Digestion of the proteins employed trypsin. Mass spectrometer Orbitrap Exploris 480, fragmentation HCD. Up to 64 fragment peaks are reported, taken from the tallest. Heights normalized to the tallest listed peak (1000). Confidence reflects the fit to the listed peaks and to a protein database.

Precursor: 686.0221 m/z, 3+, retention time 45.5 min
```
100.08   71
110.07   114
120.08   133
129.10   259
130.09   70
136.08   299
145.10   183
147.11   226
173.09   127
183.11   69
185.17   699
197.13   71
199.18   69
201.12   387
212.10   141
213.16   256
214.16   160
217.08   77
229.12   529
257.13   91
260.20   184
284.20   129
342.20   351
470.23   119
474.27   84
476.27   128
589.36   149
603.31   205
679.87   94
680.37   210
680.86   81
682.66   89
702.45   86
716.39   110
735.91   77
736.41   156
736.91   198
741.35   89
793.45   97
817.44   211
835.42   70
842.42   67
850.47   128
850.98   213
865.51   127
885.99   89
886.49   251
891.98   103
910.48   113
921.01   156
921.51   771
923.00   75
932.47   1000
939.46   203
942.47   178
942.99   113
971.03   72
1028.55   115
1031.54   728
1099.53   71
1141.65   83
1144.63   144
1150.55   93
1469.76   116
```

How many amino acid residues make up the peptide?
The peptide is 17 residues long.

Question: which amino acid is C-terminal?
K = lysine.

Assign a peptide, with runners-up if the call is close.
ATTLDM[+15.9949]HELYYLLSEIK (prob. 99%)

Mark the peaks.
imm H	110.07
y1-H2O	129.10
y1-NH3	130.09
imm Y	136.08
a2	145.10
y1	147.11
b2	173.09
y2	260.20
y4	476.27
y5	589.36
y6	702.45
y13(2+)	835.42
y7	865.51
y14(2+)	891.98
y15-CH4SO(2+)	910.48
y15(2+)	942.47
y8	1028.55
y9	1141.65
Apparently also in the isolation window: DLLVDTLEEAVR, 2+, precursor 686.87. Ions: b2 229.12, b3 342.20, y4 474.27, y5 603.31, y7 817.44, y8 932.47, y9 1031.54, y10 1144.63